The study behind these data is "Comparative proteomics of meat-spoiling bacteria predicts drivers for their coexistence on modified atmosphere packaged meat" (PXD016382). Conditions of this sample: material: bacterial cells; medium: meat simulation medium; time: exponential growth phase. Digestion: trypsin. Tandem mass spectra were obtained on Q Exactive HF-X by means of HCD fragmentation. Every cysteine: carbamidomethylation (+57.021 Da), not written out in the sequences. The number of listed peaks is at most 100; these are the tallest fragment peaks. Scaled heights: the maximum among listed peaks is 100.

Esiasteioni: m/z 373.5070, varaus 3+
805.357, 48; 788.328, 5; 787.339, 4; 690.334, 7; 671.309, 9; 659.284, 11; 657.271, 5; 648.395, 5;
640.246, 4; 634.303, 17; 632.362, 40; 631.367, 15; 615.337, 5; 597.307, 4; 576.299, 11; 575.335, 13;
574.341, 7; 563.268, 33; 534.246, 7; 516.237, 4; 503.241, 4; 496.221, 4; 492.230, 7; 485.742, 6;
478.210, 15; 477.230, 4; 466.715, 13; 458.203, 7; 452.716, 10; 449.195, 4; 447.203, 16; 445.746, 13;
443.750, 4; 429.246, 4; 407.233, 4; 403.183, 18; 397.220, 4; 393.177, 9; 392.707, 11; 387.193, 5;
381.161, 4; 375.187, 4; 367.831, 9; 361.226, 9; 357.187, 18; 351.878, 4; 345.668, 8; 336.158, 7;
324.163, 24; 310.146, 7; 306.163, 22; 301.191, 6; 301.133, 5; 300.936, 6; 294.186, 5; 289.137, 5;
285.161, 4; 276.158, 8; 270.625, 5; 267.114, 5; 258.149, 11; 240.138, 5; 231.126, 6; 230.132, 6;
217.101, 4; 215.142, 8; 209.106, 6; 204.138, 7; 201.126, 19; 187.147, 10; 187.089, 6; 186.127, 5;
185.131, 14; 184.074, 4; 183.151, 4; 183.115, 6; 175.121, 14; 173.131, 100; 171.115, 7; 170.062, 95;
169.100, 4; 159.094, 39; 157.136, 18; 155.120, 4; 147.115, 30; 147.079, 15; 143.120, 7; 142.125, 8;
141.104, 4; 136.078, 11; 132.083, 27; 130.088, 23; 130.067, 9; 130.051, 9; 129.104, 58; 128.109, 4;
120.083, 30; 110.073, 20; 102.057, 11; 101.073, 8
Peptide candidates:
  WFNHEEEK (99%)
Monoisotopic mass: 1117.4829 Da | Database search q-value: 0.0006 | Protein's organism: Carnobacterium maltaromaticum | Order not shown by the fragments: none
Interpreted peaks: immonium E 102.057 | immonium H 110.073 | immonium F 120.083 | y1-H2O+ 129.104 | y2-NH3++ 130.067 | y1-NH3+ 130.088 | y1+ 147.115 | immonium W 159.094 | y2-H2O+ 258.149 | y2+ 276.158 | a2+ 306.163 | y5++ 336.158 | precursor-NH3+++ 367.831 | y3-H2O+ 387.193 | y6++ 393.177 | y7-NH3++ 458.203 | y7++ 466.715 | y4-H2O+ 516.237 | y4+ 534.246 | y5+ 671.309